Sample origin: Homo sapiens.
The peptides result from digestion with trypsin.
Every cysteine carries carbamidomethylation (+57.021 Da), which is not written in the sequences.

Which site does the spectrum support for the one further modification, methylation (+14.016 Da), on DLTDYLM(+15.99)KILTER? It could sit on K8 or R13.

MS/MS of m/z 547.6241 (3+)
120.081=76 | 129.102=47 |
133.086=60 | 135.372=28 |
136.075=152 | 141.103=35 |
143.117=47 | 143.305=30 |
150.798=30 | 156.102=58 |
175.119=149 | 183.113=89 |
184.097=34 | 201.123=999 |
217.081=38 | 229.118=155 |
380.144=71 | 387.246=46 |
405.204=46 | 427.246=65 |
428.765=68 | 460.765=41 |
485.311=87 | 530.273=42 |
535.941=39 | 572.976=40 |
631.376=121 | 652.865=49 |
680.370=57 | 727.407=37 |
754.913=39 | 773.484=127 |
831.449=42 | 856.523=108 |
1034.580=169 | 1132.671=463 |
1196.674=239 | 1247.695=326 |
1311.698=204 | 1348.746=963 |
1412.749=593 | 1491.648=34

Agreement with y1 at 175.119, y3 at 405.204 and y5 at 631.376 is found for K8 but not for R13. The location is K8: DLTDYLM(+15.99)K(+14.02)ILTER.

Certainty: 90%
Annotated peaks: 136.08 is imm. Y, 175.12 is y1, 201.12 is a2, 217.08 is int(TD), 229.12 is b2, 380.14 is int(TDY), 387.25 is y6^2, 405.20 is y3, 428.77 is y7-CH4SO^2, 460.77 is y7^2, 631.38 is y5, 754.91 is y12-NH3^2, 773.48 is y6, 856.52 is y7-CH4SO, 1132.67 is y9-CH4SO, 1196.67 is y9, 1247.70 is y10-CH4SO, 1311.70 is y10, 1348.75 is y11-CH4SO, 1412.75 is y11